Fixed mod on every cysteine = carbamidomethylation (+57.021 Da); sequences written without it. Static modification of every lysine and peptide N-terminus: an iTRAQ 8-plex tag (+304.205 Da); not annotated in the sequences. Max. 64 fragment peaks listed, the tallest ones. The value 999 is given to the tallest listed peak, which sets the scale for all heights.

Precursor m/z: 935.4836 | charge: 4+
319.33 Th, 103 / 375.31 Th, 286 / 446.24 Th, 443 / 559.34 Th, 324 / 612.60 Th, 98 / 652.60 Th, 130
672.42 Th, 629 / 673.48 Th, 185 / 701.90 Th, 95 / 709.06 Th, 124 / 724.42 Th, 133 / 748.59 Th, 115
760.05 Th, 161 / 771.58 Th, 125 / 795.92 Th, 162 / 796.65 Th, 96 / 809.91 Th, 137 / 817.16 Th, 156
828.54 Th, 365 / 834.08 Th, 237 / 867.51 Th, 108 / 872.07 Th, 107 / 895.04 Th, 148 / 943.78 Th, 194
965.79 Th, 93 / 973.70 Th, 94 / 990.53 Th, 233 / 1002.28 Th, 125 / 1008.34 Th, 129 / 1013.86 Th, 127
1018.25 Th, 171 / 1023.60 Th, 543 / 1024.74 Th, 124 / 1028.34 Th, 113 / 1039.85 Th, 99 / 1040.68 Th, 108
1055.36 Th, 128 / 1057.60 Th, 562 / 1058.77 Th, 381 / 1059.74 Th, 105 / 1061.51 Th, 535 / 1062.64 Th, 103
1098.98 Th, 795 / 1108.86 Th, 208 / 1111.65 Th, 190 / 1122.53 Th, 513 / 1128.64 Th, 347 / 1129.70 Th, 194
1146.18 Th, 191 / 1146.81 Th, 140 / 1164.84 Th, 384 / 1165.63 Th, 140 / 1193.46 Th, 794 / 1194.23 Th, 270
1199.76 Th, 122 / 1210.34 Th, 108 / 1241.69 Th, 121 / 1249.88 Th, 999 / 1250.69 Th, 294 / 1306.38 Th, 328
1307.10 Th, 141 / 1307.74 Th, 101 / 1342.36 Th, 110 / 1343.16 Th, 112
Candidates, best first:
* LYQVEYAM(ox)EAIGHAGTCLGILANDGVLLAAER (prob. 0.90)
Mods: oxidation on M8
Molecular formula: C157[13C]7H264N43[15N]O51S2
Theoretical neutral mass: 3737.9064 Da
Error: -0.3 ppm
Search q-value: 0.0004
From protein: Proteasome subunit alpha type-4 (Psma4, P21670)
Location: 18-49
Neutral mass: 3737.905 Da
Order not shown by the fragments: L1-E9, A10-T16, C17-L18, N23-D24, A30-R32
Fragment matches:
y3: 375.31
y4: 446.24
y5: 559.34
y6: 672.42
y7: 771.58
y8: 828.54
y10: 1057.60
y11: 1128.64
y12: 1241.69
y23(2+): 1146.81
b16(2+): 1028.34
b18(2+): 1164.84
b19(2+): 1193.46
b20(2+): 1249.88
b21(2+): 1306.38
y6 isotope: 673.48
y10 isotope: 1058.77
y11 isotope: 1129.70

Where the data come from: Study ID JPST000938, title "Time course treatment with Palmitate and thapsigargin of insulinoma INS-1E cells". Taxonomy: Rattus rattus. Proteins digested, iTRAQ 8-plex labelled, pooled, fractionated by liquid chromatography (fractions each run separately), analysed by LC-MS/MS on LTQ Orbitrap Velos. Digestion was done with trypsin. Fragmentation by CID; spectra measured on LTQ Orbitrap Velos. Fragment m/z values are accurate only to about 0.5.